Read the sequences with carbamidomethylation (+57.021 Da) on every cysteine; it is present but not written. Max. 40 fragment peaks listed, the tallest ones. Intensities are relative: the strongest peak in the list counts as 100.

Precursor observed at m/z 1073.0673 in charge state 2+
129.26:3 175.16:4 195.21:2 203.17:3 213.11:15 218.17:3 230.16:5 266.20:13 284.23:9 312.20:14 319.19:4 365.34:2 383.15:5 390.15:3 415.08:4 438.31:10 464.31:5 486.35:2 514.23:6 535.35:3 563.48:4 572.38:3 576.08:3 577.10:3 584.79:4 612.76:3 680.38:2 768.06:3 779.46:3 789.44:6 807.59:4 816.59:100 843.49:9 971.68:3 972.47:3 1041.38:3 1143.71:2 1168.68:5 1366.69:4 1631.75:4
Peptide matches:
1. AMPDVPPAPTPVEPAVSVATAK, almost certain, 99%
Modifications: none
Formula: C96H157N23O30S
Precursor error: +0.6 ppm
Cleavages seen: 11 of 21
Measured neutral mass: 2144.120 Da
Residues the ladder does not order: A1-M2, P3-D4, P7-A8, P9-T10, P11-V12, P14-V18, A21-K22
Ions assigned: 816.59 y17 2+, 843.49 y9, 514.23 b5, 1168.68 y12, 1631.75 y17, 415.08 b4, 1366.69 y14, 584.79 y12 2+, 175.16 a2, 807.59 y17-H2O 2+, 319.19 y3, 972.47 y10, 779.46 b8, 768.06 y16 2+, 203.17 b2, 218.17 y2, 390.15 y4, 486.35 a5, 680.38 a7

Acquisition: Sample from Salmonella phage SPN3US. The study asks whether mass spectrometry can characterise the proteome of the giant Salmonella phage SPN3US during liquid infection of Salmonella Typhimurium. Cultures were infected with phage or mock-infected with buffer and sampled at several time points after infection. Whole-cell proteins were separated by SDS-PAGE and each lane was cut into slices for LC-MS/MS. Recorded for this sample: material: cells; medium: M9CA medium with glucose. The digestion used trypsin. What were the spectra measured on? Orbitrap Fusion Lumos. Fragment tolerance: 0.5 m/z.